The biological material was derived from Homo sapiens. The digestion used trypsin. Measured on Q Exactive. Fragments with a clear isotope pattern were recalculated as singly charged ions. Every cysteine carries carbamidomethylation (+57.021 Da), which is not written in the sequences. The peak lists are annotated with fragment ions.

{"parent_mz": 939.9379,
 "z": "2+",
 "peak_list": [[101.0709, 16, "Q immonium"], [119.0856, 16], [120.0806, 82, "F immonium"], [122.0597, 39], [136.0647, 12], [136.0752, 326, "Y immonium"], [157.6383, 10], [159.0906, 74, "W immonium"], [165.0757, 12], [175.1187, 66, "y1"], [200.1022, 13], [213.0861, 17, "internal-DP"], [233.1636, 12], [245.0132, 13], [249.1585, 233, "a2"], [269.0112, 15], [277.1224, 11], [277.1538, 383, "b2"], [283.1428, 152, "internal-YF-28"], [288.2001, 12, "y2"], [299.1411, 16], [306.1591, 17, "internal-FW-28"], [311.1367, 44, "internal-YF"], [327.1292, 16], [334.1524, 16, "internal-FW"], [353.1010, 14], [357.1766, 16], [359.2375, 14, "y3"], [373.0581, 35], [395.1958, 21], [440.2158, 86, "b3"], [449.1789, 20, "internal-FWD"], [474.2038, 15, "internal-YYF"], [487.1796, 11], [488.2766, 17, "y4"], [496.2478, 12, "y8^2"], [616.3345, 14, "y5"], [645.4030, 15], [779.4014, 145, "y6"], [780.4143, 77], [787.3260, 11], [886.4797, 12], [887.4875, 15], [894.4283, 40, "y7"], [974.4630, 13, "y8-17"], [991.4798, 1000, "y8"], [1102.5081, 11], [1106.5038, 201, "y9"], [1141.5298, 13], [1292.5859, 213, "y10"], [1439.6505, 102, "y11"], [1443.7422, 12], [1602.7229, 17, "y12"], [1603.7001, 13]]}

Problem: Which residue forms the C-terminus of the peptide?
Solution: Arginine, i.e. R.

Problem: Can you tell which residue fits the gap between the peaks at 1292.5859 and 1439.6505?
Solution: That is a gap of 147.0646, so it matches phenylalanine (F) (residue mass 147.0684).

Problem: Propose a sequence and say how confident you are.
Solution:
1. LYYFWDPDYQEALR (confidence 0.99)

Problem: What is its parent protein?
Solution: DNA dC->dU-editing enzyme APOBEC-3G (APOBEC3G, Q9HC16), residues 123 to 136.

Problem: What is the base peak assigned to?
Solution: The signal at m/z 991.4798 is annotated y8: the last 8 residues (PDYQEALR), charge 1+.